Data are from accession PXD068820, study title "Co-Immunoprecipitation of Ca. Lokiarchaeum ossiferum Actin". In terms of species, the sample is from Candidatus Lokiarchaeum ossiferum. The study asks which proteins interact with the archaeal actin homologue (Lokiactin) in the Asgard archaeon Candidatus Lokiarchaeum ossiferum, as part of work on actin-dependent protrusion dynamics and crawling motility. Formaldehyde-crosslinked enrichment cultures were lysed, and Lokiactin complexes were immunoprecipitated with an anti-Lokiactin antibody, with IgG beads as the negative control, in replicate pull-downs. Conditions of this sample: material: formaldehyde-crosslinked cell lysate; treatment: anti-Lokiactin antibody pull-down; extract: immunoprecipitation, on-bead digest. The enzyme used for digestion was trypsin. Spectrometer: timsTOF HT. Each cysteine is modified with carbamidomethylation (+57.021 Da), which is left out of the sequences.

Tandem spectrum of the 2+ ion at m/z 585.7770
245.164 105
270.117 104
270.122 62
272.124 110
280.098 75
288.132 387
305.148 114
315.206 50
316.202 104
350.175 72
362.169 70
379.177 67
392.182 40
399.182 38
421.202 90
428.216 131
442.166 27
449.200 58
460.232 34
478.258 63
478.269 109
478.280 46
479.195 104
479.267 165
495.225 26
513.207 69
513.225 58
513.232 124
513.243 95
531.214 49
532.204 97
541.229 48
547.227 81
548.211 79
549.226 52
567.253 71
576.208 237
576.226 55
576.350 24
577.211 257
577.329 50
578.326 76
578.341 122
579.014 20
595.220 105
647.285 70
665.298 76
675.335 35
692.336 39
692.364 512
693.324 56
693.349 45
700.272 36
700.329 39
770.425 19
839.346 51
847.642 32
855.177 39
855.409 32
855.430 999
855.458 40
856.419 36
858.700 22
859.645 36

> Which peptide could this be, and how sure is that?
EWYDVYAPK
Estimated confidence: firm

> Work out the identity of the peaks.
315.206 is y3 +APK | 478.269 is y4 +Y | 692.364 is y6 +DV | 855.430 is y7 +Y | 428.216 is y7^2+ | 479.195 is b3 +EWY | 675.335 is y6-NH3 | 576.208 is b4-H2O | 288.132 is a2 | 541.229 is internal YDVY

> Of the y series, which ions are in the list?
y3, y4, y6 and y7.

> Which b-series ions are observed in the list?
b3.